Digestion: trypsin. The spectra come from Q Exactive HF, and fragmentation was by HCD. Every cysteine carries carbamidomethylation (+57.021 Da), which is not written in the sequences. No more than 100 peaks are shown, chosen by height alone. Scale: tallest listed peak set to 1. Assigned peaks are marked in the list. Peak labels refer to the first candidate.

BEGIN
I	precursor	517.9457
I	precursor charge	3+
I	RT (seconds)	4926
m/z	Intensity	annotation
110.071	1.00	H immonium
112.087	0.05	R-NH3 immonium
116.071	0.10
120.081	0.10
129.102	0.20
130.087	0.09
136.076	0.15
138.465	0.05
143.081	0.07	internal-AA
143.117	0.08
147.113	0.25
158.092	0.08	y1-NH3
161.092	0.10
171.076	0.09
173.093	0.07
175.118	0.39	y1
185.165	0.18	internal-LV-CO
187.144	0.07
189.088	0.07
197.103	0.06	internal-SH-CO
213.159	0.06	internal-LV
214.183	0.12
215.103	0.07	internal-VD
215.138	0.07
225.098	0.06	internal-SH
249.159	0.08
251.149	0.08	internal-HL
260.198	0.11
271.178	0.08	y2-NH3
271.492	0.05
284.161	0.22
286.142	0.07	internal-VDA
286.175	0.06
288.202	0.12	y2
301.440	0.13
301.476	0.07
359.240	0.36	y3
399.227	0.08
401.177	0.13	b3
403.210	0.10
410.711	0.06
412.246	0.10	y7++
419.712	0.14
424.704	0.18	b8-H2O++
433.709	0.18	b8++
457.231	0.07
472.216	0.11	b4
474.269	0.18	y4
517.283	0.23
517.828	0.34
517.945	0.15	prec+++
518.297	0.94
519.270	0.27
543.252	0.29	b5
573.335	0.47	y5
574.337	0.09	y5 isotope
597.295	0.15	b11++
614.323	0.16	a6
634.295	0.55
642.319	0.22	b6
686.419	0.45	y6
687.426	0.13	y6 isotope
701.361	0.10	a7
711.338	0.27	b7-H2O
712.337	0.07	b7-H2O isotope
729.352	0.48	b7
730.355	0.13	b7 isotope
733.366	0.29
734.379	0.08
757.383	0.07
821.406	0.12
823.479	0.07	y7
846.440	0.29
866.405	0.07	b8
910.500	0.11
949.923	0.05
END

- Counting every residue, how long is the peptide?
  Residue count: 14.

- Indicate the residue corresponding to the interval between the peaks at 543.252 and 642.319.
  The residue mass of valine (V) is 99.068, which matches the gap of 99.067.

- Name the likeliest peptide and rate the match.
  REDAAVSHLVDALR
P(correct): 99%

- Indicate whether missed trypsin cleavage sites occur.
  Total missed: 1 (after R1).

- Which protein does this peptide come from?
  FAS-associated death domain protein (A0A8D0Z555), residues 160 to 173; number of other genes with the same peptide: 3.

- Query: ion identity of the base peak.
  Peak at m/z 110.071, assigned H immonium: the immonium ion of histidine.